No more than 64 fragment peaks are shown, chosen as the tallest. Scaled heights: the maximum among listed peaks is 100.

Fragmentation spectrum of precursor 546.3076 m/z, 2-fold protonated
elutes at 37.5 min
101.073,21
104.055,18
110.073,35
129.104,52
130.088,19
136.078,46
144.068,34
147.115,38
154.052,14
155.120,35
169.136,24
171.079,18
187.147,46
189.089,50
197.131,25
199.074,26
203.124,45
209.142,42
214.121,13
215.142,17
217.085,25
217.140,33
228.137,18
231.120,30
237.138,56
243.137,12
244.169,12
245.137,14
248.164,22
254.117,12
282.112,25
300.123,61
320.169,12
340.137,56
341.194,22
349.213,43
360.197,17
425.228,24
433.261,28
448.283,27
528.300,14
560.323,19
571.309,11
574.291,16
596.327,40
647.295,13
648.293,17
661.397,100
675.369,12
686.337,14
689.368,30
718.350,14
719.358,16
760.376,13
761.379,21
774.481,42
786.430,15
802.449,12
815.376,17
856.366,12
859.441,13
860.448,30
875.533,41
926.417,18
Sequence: DTTINVVTTK
Probability correct: 99%
Alternative assignments: -
Theoretical neutral mass: 1090.5870 Da
Precursor mass error: +12.5 ppm
Cleavages seen: 7 of 9
From protein: DNA topoisomerase 4 subunit A (parC, A0AAW9JUK9)
Position in protein: 763-772
Protein's organism: Carnobacterium maltaromaticum
Neutral mass: 1090.601 Da
Residues the ladder does not order: D1-T2, N5-V6
Peak assignments:
101.073,21 ?
104.055,18 ?
110.073,35 ?
129.104,52 y1-H2O
130.088,19 y1-NH3
136.078,46 ?
144.068,34 ?
147.115,38 y1
154.052,14 ?
155.120,35 ?
169.136,24 ?
171.079,18 ?
187.147,46 ?
189.089,50 a2
197.131,25 ?
199.074,26 b2-H2O
203.124,45 ?
209.142,42 ?
214.121,13 ?
215.142,17 ?
217.085,25 b2
217.140,33 ?
228.137,18 ?
231.120,30 ?
237.138,56 ?
243.137,12 ?
244.169,12 ?
245.137,14 ?
248.164,22 y2
254.117,12 ?
282.112,25 ?
300.123,61 b3-H2O
320.169,12 ?
340.137,56 ?
341.194,22 ?
349.213,43 y3
360.197,17 ?
425.228,24 ?
433.261,28 ?
448.283,27 y4
528.300,14 ?
560.323,19 ?
571.309,11 ?
574.291,16 ?
596.327,40 ?
647.295,13 ?
648.293,17 ?
661.397,100 y6
675.369,12 ?
686.337,14 ?
689.368,30 ?
718.350,14 ?
719.358,16 ?
760.376,13 ?
761.379,21 ?
774.481,42 y7
786.430,15 ?
802.449,12 ?
815.376,17 ?
856.366,12 ?
859.441,13 ?
860.448,30 ?
875.533,41 y8
926.417,18 ?
Apparently also in the isolation window: HVPVYVQEDMVGHK [z=3] - b2 237.138, b4 433.261, y5 571.309, b5 596.327, y6 686.337

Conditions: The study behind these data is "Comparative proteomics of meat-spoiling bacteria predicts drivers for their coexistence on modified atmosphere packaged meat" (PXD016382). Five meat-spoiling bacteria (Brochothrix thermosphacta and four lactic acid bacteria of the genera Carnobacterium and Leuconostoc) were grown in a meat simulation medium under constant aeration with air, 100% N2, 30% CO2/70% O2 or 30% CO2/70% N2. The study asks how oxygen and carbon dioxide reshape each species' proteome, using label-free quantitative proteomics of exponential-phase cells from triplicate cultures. The proteins underwent trypsin digestion. Data were collected with HCD fragmentation on Q Exactive HF-X.